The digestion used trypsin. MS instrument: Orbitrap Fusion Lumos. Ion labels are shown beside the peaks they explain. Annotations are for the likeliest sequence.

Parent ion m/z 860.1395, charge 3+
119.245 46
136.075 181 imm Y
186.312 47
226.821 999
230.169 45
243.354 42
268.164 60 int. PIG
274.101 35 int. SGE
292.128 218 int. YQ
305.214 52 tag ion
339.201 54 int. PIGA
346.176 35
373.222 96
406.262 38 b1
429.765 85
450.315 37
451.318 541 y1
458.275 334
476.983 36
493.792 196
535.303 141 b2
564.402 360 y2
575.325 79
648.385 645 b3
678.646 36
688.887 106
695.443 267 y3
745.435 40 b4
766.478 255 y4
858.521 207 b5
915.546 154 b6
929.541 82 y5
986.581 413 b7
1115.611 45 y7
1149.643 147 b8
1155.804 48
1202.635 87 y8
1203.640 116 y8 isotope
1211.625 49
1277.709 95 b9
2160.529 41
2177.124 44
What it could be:
#1 [+304.2071]-TELPIGAYQVSGEYAMIK[+304.2071]: tentative, 60%
#2 [+304.2071]-TELPLGAYQVSGEYAMIK[+304.2071]: doubtful, 35%
I/L variants: identical fragment masses.
Precursor neutral mass: 2577.397 Da